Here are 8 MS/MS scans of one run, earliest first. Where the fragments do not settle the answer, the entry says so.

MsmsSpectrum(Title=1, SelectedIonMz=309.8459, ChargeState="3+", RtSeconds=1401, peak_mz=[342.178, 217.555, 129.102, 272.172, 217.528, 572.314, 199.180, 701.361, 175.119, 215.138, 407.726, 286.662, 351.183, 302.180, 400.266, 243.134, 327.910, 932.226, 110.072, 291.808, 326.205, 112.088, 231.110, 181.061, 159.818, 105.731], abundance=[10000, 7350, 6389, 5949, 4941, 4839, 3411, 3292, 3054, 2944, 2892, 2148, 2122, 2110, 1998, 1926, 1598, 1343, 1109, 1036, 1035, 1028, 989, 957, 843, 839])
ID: LIED(cam)KPR
How sure: likely, 75%
Close rivals: anything else (long shot, 25%)
Peak assignments: 112.088: imm. R-17 | 175.119: y1 | 199.180: a2 | 215.138: internal IE-28 | 243.134: internal IE | 272.172: y2 | 286.662: y4^2+ | 342.178: y5-18^2+ | 351.183: y5^2+ | 400.266: y3 | 407.726: y6^2+ | 572.314: y4 | 701.361: y5

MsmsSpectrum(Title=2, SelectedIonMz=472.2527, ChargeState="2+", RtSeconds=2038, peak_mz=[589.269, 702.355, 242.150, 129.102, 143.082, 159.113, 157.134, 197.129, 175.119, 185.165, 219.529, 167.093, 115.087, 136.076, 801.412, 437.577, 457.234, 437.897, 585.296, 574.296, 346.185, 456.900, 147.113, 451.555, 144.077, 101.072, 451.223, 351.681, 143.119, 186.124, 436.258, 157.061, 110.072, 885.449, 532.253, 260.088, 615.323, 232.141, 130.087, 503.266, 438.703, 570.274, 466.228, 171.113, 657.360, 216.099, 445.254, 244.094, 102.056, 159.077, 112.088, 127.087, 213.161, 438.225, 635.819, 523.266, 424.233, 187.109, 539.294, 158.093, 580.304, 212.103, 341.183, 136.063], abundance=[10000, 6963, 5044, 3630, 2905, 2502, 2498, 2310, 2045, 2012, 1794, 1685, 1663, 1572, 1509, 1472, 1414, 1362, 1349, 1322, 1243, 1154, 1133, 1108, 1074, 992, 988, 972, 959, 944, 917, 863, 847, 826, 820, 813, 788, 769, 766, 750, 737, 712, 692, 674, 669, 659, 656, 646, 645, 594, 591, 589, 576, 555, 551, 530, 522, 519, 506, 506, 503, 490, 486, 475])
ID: AAVLGE(cam)NGR
How sure: very likely, 90%
Chemical formula: C38H66N14O14; Precursor error: +2.7 ppm; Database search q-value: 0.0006
Peak assignments: 112.088: imm. R-17 | 115.087: a2 | 143.082: b2 | 158.093: y1-17 | 175.119: y1 | 232.141: y2 | 242.150: b3 | 346.185: y3 | 351.681: y6^2+ | 532.253: y4 | 580.304: b6-18 | 589.269: y5 | 702.355: y6

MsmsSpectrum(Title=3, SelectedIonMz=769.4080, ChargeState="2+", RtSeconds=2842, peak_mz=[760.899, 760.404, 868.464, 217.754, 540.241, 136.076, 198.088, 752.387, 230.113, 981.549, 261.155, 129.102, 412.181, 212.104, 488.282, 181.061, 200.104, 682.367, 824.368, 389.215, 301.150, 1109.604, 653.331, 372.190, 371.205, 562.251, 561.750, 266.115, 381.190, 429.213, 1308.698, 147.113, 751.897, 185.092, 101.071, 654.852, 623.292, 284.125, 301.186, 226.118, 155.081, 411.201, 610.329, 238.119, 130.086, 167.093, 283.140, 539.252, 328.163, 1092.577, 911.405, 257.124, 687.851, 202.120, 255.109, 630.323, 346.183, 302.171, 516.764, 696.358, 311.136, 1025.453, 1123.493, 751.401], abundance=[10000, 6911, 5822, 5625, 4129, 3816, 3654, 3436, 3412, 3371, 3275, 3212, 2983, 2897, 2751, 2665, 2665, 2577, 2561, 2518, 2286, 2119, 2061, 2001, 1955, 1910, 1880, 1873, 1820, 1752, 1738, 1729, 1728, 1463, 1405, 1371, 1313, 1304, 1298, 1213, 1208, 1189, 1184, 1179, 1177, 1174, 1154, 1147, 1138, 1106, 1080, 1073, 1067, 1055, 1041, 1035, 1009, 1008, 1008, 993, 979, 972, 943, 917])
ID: QTAQQIVSH(cam)VQNK
How sure: very likely, 90%
Chemical formula: C64H108N22O22; Precursor error: +0.4 ppm; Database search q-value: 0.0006
Peak assignments: 101.071: a1 | 129.102: y1-18 | 130.086: y1-17 | 147.113: y1 | 200.104: internal AQ | 202.120: a2 | 212.104: b2-18 | 230.113: b2 | 257.124: internal QQ | 261.155: y2 | 283.140: b3-18 | 284.125: b3-17 | 301.150: b3 | 328.163: internal AQQ | 371.205: y3-18 | 372.190: y3-17 | 381.190: internal VSH(cam) | 389.215: y3 | 411.201: b4-18 | 412.181: b4-17 | 429.213: b4 | 488.282: y4 | 516.764: b9-18^2+ | 539.252: b5-18 | 540.241: b5-17 | 610.329: y10-18^2+ | 630.323: b11-18^2+ | 653.331: b6-17 | 654.852: y11^2+ | 682.367: y5 | 687.851: b12-17^2+ | 696.358: b12^2+ | 751.401: b7-18 | 752.387: b7-17 | 760.404: precursor-18^2+ | 760.899: precursor-17^2+ | 868.464: y7 | 981.549: y8 | 1092.577: y9-17 | 1109.604: y9 | 1308.698: y11

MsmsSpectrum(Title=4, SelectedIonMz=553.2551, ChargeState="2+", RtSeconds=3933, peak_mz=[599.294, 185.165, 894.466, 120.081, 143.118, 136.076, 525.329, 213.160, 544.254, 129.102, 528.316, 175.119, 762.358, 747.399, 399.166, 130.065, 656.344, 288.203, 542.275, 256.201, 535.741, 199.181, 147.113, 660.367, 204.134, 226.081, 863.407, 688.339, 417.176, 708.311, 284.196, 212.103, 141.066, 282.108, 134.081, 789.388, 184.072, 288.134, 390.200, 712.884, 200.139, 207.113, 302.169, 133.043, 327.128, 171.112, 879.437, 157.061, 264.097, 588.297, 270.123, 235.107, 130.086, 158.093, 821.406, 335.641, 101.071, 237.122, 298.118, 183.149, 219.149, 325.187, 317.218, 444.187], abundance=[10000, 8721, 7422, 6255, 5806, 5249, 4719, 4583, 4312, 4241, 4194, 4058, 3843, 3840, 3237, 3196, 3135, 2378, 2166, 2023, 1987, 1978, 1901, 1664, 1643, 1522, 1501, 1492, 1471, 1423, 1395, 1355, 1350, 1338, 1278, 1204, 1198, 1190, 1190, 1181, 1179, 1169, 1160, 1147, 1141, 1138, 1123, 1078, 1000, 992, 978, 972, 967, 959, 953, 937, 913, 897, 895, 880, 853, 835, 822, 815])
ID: (cam)-QGTYGGYFR
How sure: toss-up, 40%
Close rivals: anything else (toss-up, 60%)
Peak assignments: 101.071: imm. Q | 120.081: imm. F | 136.076: imm. Y | 158.093: a1 | 175.119: y1 | 226.081: b2-17 | 327.128: b3-17 | 542.275: y4 | 544.254: precursor-18^2+ | 599.294: y5 | 762.358: y6 | 863.407: y7

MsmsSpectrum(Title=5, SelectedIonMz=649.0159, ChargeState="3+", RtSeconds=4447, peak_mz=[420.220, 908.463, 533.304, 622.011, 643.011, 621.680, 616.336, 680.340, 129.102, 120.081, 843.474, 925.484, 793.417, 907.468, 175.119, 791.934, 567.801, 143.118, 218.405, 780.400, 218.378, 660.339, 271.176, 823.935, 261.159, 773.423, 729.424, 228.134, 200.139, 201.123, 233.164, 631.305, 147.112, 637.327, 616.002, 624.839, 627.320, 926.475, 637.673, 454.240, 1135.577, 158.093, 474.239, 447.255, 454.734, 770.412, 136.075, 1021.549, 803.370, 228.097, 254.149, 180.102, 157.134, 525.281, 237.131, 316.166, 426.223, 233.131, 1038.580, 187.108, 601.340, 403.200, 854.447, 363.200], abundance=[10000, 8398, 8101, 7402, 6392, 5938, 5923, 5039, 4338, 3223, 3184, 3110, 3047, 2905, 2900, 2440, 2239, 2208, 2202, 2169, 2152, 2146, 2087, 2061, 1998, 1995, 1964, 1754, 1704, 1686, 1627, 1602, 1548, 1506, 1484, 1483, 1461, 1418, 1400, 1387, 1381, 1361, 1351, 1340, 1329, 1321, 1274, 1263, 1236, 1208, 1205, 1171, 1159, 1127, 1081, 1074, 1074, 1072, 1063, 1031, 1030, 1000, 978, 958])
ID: (cam)-QISRPSAAGINLM(ox)IGSTR
How sure: long shot, 35%
Close rivals: anything else (likely, 65%)
Peak assignments: 158.093: a1 | 175.119: y1 | 200.139: internal IN-28 | 201.123: internal IS | 228.134: internal IN | 271.176: a2 | 363.200: y3 | 420.220: y4 | 426.223: b8-17^2+ | 454.240: y8^2+ | 454.734: b9-17^2+ | 525.281: b4-17 | 533.304: y5 | 567.801: b11-18^2+ | 624.839: b12-17^2+ | 643.011: precursor-18^3+ | 680.340: y6 | 729.424: y7-64 | 780.400: b7-17 | 791.934: y16-64^2+ | 793.417: y7 | 823.935: y16^2+ | 843.474: y8-64 | 907.468: y8 | 908.463: b9-17 | 925.484: b9 | 1021.549: b10-17 | 1038.580: b10 | 1135.577: b11-17

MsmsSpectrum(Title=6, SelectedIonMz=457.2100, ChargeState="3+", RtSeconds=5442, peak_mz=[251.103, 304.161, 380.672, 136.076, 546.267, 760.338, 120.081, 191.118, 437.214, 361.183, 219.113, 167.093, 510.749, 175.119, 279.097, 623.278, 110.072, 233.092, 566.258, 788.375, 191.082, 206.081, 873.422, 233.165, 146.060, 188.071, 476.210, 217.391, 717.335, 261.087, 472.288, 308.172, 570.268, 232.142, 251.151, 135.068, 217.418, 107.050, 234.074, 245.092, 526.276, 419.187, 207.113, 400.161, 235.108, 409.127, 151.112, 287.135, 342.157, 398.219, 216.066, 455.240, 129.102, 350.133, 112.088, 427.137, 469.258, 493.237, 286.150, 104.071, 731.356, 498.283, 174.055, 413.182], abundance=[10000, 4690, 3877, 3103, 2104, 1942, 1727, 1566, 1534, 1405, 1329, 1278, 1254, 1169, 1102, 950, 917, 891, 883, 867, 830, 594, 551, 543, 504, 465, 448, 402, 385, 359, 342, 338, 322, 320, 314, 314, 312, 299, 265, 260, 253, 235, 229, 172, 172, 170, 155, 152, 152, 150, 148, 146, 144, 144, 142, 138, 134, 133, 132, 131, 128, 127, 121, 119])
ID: DYAFIH(cam)FDER
How sure: toss-up, 40%
Close rivals: DYAFIHFD(cam)ER (long shot, 30%); anything else (long shot, 30%)
Localization is not certain.
Peak assignments (first sequence): 110.072: imm. H | 112.088: imm. R-17 | 120.081: imm. F | 136.076: imm. Y | 175.119: y1 | 191.118: internal AF-28 | 207.113: internal YA-28 | 219.113: internal AF | 235.108: internal YA | 251.103: a2 | 261.087: b2-18 | 279.097: b2 | 286.150: y2-18 | 287.135: y2-17 | 304.161: y2 | 308.172: internal IH(cam) | 342.157: internal H(cam)F | 350.133: b3 | 380.672: y5^2+ | 419.187: y3 | 437.214: y6^2+ | 455.240: internal FIH(cam) | 510.749: y7^2+ | 526.276: internal AFIH(cam) | 546.267: y8^2+ | 566.258: y4 | 570.268: internal IH(cam)FD | 760.338: y5 | 873.422: y6

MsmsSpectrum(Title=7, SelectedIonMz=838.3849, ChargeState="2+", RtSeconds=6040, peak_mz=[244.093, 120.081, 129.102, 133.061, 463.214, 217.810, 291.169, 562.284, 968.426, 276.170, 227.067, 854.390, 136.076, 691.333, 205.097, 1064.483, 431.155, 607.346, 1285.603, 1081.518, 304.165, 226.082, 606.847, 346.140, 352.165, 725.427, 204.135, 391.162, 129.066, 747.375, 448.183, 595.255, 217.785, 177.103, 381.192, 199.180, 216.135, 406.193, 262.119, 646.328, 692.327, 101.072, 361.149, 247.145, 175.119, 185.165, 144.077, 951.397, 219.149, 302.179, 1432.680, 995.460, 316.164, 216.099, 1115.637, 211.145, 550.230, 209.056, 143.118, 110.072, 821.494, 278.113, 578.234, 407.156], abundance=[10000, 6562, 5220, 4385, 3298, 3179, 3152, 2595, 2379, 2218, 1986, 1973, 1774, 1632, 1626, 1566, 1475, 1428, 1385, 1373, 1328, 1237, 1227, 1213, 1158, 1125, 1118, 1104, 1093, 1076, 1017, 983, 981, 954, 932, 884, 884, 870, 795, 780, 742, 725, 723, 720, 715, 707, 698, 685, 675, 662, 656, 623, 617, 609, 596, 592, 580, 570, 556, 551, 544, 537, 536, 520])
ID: unidentified

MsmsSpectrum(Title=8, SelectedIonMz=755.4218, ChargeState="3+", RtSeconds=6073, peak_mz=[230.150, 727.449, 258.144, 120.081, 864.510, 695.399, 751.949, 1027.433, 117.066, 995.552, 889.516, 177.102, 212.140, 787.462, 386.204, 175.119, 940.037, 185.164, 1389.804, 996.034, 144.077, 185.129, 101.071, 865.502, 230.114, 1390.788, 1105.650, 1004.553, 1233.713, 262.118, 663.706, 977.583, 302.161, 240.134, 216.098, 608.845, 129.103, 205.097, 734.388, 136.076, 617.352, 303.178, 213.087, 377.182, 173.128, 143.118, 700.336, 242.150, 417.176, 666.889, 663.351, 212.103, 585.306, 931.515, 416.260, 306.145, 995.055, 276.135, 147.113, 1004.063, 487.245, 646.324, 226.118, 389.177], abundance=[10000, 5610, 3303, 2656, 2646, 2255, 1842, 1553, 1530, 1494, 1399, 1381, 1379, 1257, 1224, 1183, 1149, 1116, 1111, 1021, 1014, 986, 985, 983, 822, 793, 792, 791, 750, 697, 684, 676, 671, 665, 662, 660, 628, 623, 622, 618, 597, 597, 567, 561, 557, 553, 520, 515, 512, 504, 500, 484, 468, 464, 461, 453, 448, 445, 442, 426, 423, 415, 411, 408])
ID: (cam)-SLQTGFAIGVQQLHPTLIQR
How sure: likely, 70%
Close rivals: anything else (long shot, 30%)
Peak assignments: 101.071: imm. Q | 117.066: a1 | 120.081: imm. F | 175.119: y1 | 177.102: internal GF-28 | 185.129: internal AI | 205.097: internal GF | 212.103: internal QT-18 | 230.114: internal QT | 230.150: a2 | 240.134: b2-18 | 242.150: internal LQ | 258.144: b2 | 276.135: internal GFA | 303.178: y2 | 306.145: internal TGF | 377.182: internal TGFA | 386.204: b3 | 416.260: y3 | 487.245: b4 | 608.845: y10-17^2+ | 617.352: y10^2+ | 666.889: y11^2+ | 695.399: y12^2+ | 727.449: y6 | 751.949: y13^2+ | 787.462: y14^2+ | 864.510: y7 | 889.516: y16^2+ | 931.515: y17-17^2+ | 940.037: y17^2+ | 977.583: y8 | 995.055: y18-18^2+ | 995.552: y18-17^2+ | 1004.063: y18^2+ | 1105.650: y9 | 1233.713: y10 | 1389.804: y12

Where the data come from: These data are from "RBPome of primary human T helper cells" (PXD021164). Organism: Homo sapiens. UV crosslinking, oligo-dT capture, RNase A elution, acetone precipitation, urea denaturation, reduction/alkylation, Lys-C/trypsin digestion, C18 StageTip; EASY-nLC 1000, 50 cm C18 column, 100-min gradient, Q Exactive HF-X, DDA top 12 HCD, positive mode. Conditions of this sample: material: CD4+ T helper cells (TH0 culture); treatment: UV crosslinking; extract: oligo-dT RNA interactome capture eluate, RNase treated. The sample was digested using trypsin. Ion dissociation was performed by HCD.